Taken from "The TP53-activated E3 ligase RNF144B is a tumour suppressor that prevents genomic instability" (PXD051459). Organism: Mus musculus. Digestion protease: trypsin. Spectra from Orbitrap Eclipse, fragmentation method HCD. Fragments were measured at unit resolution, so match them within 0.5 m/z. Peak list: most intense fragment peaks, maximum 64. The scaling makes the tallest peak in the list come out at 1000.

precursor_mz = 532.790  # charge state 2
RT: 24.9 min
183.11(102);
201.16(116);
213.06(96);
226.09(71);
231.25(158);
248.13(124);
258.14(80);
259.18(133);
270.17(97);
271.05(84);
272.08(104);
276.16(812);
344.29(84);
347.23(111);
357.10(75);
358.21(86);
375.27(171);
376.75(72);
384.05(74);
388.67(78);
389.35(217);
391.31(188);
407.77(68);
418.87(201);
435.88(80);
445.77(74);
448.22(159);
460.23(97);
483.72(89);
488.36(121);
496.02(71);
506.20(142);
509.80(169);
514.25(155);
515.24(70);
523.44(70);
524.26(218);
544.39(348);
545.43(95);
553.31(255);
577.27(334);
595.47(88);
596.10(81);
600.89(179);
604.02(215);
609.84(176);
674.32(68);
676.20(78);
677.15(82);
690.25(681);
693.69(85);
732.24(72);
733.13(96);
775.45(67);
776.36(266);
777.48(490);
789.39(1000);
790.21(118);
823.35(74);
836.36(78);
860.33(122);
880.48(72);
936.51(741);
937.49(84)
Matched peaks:
391.31 y3
506.20 y4
577.27 y5
690.25 y6
789.39 y7
936.51 y8
375.27 b3
488.36 b4
674.32 b6
445.77 b8 2+
357.10 b3-H2O
358.21 b3-NH3
248.13 a2
347.23 a3
259.18 b2-NH3 or y2-NH3
276.16 y2 or b2
790.21 y7 13C
937.49 y8 13C
Leading candidate: KFVIADDTR, probability 99%
PTMs: none
Chemical formula: C47H77N13O15
Monoisotopic mass: 1063.5662 Da
Bond coverage: 7 of 8
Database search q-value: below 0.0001
From protein: Interferon-induced helicase C domain-containing protein 1 (Ifih1, Q8R5F7)
Residues: 539-547
Organism: Mus musculus
Measured neutral mass: 1063.565 Da
Order not shown by the fragments: D7-T8